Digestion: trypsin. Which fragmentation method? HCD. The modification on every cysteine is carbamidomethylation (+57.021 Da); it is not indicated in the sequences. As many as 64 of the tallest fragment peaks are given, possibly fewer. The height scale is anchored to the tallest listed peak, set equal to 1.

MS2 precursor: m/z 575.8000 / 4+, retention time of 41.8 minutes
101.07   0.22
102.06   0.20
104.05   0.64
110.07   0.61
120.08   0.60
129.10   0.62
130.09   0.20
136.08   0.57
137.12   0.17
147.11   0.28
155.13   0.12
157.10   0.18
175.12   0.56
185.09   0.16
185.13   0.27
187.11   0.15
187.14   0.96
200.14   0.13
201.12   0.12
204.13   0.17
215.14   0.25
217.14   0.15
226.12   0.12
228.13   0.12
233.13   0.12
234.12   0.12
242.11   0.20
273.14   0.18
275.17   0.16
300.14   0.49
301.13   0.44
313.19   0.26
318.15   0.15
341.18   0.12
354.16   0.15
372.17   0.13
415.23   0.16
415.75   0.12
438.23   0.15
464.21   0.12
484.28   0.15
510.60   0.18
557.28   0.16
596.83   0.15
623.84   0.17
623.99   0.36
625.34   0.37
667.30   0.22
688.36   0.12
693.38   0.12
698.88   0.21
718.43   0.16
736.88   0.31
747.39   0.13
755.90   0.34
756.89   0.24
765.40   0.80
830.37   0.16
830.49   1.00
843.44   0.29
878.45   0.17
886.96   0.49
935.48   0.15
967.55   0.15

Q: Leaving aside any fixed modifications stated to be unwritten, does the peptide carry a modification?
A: No, there is none to report.

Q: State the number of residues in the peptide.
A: The peptide has 21 residues.

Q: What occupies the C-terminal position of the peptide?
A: R = arginine.

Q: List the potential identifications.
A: VSMLPSGVGPEYAERPEVARR - 99%

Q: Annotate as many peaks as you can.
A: 765.40 is y13^2+, 104.05 is imm. M, 136.08 is imm. Y, 175.12 is y1, 886.96 is y16^2+, 300.14 is b3-18, 623.99 is y17^3+, 736.88 is y12^2+, 843.44 is y15^2+, 756.89 is y13-17^2+, 102.06 is imm. E, 242.11 is int PSG, 510.60 is y13^3+, 623.84 is y10^2+, 878.45 is y16-17^2+, 318.15 is b3, 935.48 is y17^2+, 187.11 is b2, 688.36 is y11^2+, 341.18 is int PSGV